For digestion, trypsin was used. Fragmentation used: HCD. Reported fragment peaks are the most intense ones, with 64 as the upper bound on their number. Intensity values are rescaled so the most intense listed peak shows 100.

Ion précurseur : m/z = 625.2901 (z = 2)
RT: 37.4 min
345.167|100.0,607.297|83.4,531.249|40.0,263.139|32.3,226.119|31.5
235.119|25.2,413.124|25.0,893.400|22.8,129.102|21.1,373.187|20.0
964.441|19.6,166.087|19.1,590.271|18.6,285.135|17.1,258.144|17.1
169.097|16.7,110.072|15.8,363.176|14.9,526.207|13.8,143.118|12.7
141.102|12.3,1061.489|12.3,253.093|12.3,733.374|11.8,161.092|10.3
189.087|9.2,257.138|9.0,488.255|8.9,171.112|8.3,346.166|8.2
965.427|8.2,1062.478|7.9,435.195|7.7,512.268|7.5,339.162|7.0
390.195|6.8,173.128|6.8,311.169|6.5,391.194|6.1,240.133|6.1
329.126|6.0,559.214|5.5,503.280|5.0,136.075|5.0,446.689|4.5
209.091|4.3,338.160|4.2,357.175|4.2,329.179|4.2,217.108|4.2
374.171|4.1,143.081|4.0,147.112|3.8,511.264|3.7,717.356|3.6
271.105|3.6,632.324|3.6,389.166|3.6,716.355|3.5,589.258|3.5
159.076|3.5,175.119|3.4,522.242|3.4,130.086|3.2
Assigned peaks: 147.11 = y(1) +K | 390.20 = y(3) +NE | 503.28 = y(4) +I | 632.32 = y(5) +E | 733.37 = y(6) +T | 893.40 = y(7) +C[Carbamidomethyl] | 964.44 = y(8) +A | 1061.49 = y(9) +P | 531.25 = y(9)++ | 189.09 = b(2) +TS | 357.18 = b(4) +PA | 129.10 = y(1)-H2O | 130.09 = y(1)-NH3 | 522.24 = y(9)-H2O++ | 339.16 = b(4)-H2O | 161.09 = a(2) | 258.14 = a(3) | 329.18 = a(4) | 329.13 = internal PAC[Carbamidomethyl] | 559.21 = internal PAC[Carbamidomethyl]TE
Proposed peptide: TSPAC[Carbamidomethyl]TEINEK - firm
Calculated monoisotopic mass: 1248.5656 Da
Error: +0.0 ppm
Intensity explained: 26%
Cleavages seen: 8 of 10
Observed mass: 1248.566 Da
Specificity: one end was not made by the enzyme